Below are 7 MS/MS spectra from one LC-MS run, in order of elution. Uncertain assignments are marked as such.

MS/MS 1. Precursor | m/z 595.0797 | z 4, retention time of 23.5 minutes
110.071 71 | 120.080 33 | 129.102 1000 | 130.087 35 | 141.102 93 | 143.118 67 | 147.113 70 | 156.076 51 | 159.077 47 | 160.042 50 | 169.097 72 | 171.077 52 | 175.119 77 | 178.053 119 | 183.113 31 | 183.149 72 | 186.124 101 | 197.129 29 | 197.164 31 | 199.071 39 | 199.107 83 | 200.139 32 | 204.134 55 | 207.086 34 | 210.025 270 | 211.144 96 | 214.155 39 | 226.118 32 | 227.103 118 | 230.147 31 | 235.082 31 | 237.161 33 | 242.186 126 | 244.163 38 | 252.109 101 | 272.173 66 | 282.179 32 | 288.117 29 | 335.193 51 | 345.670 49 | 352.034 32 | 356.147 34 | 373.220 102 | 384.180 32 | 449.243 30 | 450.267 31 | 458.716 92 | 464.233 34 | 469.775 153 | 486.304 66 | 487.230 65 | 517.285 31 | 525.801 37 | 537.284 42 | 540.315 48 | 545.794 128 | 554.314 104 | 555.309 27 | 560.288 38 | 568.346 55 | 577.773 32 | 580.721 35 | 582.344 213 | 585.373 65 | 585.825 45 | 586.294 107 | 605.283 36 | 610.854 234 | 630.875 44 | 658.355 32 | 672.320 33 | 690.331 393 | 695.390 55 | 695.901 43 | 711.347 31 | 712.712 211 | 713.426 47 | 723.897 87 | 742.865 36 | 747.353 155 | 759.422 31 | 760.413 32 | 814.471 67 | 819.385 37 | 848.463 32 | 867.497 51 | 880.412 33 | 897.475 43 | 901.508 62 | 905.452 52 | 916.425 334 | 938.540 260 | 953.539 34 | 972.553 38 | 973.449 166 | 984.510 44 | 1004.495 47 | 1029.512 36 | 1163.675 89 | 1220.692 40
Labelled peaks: 129.102 -> y1-H2O, 130.087 -> y1-NH3, 147.113 -> y1, 197.129 -> b4-NH3++, 242.186 -> b2, 335.193 -> y3, 345.670 -> y6++, 356.147 -> internal EPE, 450.267 -> b12+++, 458.716 -> y8++, 464.233 -> y4, 540.315 -> internal PAKDK, 672.320 -> y6-H2O, 690.331 -> y6, 712.712 -> y19+++, 916.425 -> y8, 953.539 -> b8, 984.510 -> y17++, 1029.512 -> y9
Best hit: LKPAKDKD[Carbamidomethyl]GKPLLPEPEETSK (doubtful); alternatively LKPAKD[Carbamidomethyl]KDGKPLLPEPEETSK (doubtful); alternatively LKPAKDKDGK[Carbamidomethyl]PLLPEPEETSK (doubtful); alternatively LKPAKDK[Carbamidomethyl]DGKPLLPEPEETSK (doubtful)

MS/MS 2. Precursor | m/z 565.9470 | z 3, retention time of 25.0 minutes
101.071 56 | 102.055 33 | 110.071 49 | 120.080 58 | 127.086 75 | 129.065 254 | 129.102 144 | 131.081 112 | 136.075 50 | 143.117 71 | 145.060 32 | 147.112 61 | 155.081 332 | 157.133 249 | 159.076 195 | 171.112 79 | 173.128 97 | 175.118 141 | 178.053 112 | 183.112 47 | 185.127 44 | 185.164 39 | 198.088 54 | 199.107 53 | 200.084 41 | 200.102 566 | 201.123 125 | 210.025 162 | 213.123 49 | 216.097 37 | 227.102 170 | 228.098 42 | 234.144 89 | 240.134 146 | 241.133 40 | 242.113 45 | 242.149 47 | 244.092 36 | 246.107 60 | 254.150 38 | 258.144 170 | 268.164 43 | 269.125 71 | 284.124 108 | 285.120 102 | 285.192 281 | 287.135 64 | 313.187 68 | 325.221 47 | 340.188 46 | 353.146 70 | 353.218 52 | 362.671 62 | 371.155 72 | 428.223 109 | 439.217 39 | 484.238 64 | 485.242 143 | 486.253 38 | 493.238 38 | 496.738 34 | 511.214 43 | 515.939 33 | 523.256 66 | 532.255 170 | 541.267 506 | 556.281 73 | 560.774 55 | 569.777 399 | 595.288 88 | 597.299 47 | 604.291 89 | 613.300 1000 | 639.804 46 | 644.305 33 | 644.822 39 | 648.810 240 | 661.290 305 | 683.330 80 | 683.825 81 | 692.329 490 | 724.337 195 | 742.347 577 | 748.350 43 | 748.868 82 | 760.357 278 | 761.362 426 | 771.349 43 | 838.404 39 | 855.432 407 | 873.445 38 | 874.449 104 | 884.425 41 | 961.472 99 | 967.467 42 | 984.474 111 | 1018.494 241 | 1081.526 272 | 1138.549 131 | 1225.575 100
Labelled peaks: 101.071 -> a2, 102.055 -> imm(E), 110.071 -> imm(H), 127.086 -> internal GP-CO, 129.065 -> b2, 129.102 -> y1-H2O, 131.081 -> internal SA-CO, 145.060 -> internal SG, 147.112 -> y1, 155.081 -> internal GP, 157.133 -> internal AI-CO, 159.076 -> internal SA, 173.128 -> internal IS-CO, 183.112 -> internal IS-H2O, 185.127 -> internal AI, 198.088 -> internal ASG-H2O, 199.107 -> internal PE-CO, 200.102 -> b3, 201.123 -> internal IS, 216.097 -> internal ASG, 227.102 -> internal PE, 228.098 -> internal SAS-H2O, 234.144 -> y2, 242.113 -> internal SGP, 242.149 -> internal GAI, 246.107 -> internal SAS, 284.124 -> internal GPE, 285.192 -> a4, 313.187 -> b4, 340.188 -> internal PEL, 362.671 -> y7-H2O++, 371.155 -> internal SGPE, 428.223 -> y3, 485.242 -> y4, 532.255 -> y10-H2O++, 541.267 -> y10++, 556.281 -> y5, 560.774 -> y11-H2O++, 569.777 -> y11++, 595.288 -> y6-H2O, 597.299 -> b8-H2O, 604.291 -> y12-H2O++, 613.300 -> y6, 639.804 -> y13-H2O++, 648.810 -> y13++, 683.330 -> y14-H2O++, 683.825 -> y14-H2O++ isotope, 692.329 -> y14++, 724.337 -> y7-H2O, 742.347 -> y7, 748.868 -> y15++, 838.404 -> y8-NH3, 855.432 -> y8, 984.474 -> y9, 1081.526 -> y10, 1138.549 -> y11, 1225.575 -> y12
Best hit: AGAISASGPELEGAGH[Carbamidomethyl]SK (leaning)

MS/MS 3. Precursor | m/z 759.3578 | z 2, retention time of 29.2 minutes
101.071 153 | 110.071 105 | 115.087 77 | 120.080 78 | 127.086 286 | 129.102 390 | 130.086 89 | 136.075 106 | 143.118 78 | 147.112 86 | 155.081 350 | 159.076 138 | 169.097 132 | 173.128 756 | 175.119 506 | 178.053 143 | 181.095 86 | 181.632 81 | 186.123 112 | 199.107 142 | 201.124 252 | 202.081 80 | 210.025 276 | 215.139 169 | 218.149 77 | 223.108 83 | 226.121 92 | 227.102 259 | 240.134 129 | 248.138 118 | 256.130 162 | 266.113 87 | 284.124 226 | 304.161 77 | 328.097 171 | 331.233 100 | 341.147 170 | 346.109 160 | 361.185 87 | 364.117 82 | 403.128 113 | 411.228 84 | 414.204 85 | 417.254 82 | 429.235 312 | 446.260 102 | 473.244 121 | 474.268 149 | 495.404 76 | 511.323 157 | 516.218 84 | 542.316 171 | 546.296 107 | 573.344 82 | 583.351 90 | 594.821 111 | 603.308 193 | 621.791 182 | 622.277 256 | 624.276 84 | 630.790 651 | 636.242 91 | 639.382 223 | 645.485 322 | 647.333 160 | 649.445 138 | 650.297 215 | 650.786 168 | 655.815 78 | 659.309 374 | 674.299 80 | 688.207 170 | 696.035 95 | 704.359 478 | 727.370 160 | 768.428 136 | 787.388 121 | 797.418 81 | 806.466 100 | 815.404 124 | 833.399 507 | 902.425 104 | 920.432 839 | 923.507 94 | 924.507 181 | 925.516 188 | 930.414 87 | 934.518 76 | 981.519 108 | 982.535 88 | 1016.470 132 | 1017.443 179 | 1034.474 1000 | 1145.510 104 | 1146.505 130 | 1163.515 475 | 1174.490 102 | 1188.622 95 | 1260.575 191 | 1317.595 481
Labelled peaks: 127.086 -> internal GP-CO, 155.081 -> internal GP, 173.128 -> a2, 175.119 -> y1, 199.107 -> internal PE-CO, 201.124 -> b2, 202.081 -> internal NS, 227.102 -> internal PE, 240.134 -> b3-H2O, 266.113 -> internal GPE-H2O, 284.124 -> internal GPE, 341.147 -> internal PEN, 361.185 -> y2, 474.268 -> y3, 603.308 -> y4, 621.791 -> y10-H2O++, 622.277 -> y10-NH3++, 630.790 -> y10++, 650.297 -> y11-H2O++, 650.786 -> y11-NH3++, 659.309 -> y11++, 704.359 -> y5, 833.399 -> y6, 902.425 -> y7-H2O, 920.432 -> y7, 1016.470 -> y8-H2O, 1017.443 -> y8-NH3, 1034.474 -> y8, 1145.510 -> y9-H2O, 1146.505 -> y9-NH3, 1163.515 -> y9, 1260.575 -> y10, 1317.595 -> y11
Best hit: SLGPENSETELE[Carbamidomethyl]R (tentative); alternatively SLGPENSETE[Carbamidomethyl]LER (doubtful)

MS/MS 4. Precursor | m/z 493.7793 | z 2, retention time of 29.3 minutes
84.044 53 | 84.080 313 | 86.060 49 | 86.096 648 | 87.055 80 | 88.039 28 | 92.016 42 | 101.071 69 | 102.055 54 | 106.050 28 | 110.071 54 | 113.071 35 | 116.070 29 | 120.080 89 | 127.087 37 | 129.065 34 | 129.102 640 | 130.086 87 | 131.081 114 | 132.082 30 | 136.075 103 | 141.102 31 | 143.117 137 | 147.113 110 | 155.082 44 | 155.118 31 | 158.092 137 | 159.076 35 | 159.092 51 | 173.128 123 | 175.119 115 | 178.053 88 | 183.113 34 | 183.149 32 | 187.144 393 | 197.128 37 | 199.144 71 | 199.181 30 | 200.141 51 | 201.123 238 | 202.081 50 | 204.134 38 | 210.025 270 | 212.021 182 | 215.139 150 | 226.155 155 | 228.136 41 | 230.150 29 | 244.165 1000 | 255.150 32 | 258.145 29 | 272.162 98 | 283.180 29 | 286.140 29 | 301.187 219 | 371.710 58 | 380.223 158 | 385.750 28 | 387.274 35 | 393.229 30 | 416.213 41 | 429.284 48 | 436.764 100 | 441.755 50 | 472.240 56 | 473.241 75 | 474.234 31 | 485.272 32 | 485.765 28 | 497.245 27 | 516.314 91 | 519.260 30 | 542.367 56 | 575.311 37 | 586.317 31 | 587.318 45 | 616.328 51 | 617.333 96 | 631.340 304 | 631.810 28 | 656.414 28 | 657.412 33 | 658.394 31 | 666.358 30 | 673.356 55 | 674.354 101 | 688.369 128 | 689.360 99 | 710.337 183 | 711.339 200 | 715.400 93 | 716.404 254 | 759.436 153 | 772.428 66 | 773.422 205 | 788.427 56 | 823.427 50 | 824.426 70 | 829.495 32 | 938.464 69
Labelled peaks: 84.080 -> imm(K-NH3), 86.096 -> imm(L/I), 129.102 -> y1-H2O, 130.086 -> y1-NH3, 147.113 -> y1, 187.144 -> a2, 197.128 -> b2-H2O, 215.139 -> b2, 226.155 -> y2-H2O, 244.165 -> y2, 258.145 -> internal SIG, 416.213 -> y3, 473.241 -> y4, 485.272 -> p-NH3++, 586.317 -> y5, 673.356 -> y6, 772.428 -> y7
Best hit: TIVSIGD[Carbamidomethyl]PK (leaning)

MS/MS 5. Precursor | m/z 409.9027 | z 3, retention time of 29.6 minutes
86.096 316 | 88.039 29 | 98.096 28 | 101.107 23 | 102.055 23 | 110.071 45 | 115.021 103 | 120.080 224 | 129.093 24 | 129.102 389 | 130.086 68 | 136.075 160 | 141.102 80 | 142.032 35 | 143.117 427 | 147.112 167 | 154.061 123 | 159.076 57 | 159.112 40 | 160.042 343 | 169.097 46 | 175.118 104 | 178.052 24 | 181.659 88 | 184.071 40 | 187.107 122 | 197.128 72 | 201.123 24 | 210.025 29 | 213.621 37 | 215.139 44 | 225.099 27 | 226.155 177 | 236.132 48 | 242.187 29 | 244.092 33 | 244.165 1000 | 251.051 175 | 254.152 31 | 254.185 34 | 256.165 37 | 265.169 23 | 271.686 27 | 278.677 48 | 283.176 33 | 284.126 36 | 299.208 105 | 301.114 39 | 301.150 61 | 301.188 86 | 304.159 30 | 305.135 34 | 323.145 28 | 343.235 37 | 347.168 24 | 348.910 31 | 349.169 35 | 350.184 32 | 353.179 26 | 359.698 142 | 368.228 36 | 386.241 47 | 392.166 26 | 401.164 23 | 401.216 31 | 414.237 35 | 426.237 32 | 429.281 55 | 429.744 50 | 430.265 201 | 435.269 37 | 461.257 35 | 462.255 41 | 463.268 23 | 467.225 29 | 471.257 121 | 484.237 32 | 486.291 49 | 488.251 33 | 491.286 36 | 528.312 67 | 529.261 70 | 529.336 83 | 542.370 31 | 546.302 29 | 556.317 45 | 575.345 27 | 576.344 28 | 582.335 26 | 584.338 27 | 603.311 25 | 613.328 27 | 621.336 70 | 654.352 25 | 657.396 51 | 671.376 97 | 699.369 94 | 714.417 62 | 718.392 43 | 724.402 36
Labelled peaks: 86.096 -> imm(L/I), 88.039 -> imm(D), 101.107 -> imm(K), 129.102 -> y1-H2O, 130.086 -> y1-NH3, 141.102 -> b3-H2O++, 147.112 -> y1, 226.155 -> y2-H2O, 236.132 -> b4++, 242.187 -> b2, 244.165 -> y2, 256.165 -> y5-H2O++, 265.169 -> y5++, 299.208 -> b3, 343.235 -> y3, 350.184 -> b6++, 401.164 -> internal D[Carbamidomethyl]ID, 430.265 -> y4, 471.257 -> b4, 529.336 -> y5, 584.338 -> b5, 671.376 -> a6, 699.369 -> b6
Best hit: IKGD[Carbamidomethyl]IDVSVPK (tentative); alternatively [Carbamidomethyl]-IKGDIDVSVPK (doubtful); alternatively IK[Carbamidomethyl]GDIDVSVPK (doubtful)

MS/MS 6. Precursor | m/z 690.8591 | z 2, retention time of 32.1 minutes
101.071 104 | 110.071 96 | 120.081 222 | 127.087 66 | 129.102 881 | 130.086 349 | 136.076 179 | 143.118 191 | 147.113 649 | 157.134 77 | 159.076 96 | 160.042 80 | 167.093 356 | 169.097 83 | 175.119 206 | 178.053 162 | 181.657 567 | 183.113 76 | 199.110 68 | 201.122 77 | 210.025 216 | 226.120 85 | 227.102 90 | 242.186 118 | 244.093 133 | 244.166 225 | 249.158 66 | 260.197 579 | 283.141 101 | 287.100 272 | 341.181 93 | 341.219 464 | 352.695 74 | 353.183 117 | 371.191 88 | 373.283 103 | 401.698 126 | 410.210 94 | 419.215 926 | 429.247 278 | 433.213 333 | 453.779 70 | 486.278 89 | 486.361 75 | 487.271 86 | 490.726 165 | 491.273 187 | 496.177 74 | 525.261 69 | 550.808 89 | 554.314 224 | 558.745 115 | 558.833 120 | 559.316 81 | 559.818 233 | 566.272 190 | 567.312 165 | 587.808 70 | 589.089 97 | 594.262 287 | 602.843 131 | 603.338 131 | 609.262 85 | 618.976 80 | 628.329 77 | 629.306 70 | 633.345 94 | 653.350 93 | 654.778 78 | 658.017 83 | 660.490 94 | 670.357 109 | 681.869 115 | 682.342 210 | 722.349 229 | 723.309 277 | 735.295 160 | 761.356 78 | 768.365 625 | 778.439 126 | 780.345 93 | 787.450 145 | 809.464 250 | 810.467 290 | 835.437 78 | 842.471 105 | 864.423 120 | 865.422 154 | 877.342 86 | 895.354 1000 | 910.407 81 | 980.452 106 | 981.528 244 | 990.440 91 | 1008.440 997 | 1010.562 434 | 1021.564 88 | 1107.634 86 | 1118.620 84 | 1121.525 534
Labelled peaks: 110.071 -> imm(H), 129.102 -> y1-H2O, 130.086 -> y1-NH3, 147.113 -> y1, 242.186 -> y2-H2O, 260.197 -> y2, 287.100 -> b3, 373.283 -> y3, 486.361 -> y4, 491.273 -> y8++, 496.177 -> internal H[Carbamidomethyl]EGD, 566.272 -> a5, 594.262 -> b5, 633.345 -> y11++, 682.342 -> p-NH3++, 723.309 -> b6, 787.450 -> y7, 877.342 -> b8-H2O, 895.354 -> b8, 981.528 -> y8, 990.440 -> b9-H2O, 1008.440 -> b9, 1121.525 -> b10
Best hit: DGNLH[Carbamidomethyl]EGDIILK (fairly confident)

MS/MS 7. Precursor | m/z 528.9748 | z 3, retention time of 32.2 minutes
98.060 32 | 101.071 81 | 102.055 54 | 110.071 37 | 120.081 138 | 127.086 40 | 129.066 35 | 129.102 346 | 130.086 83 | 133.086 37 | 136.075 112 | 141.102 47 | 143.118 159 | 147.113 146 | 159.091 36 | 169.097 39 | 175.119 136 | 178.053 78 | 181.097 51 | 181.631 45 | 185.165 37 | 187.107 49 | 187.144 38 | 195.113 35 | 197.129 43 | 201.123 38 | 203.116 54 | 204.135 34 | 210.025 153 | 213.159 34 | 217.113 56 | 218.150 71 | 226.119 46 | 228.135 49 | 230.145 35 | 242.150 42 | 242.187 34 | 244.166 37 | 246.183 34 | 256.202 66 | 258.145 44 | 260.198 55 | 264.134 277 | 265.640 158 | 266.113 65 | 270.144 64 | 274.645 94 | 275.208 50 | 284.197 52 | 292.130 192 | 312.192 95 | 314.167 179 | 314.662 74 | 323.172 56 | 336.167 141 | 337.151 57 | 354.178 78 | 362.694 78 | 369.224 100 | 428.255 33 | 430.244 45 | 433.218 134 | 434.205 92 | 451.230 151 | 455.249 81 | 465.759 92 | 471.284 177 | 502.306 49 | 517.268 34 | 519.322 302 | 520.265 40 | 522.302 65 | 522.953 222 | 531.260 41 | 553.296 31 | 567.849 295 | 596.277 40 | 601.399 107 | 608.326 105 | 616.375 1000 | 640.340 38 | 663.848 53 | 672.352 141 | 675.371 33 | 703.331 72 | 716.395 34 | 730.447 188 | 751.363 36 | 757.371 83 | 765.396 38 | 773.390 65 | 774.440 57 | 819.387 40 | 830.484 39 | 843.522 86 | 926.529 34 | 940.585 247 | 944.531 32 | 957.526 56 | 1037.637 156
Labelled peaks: no ion series assigned
Best hit: unknown

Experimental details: This sample is of Mus musculus origin. Proteins were cut into peptides with trypsin. The peptide ions were fragmented by HCD; the mass spectrometer was Orbitrap Eclipse.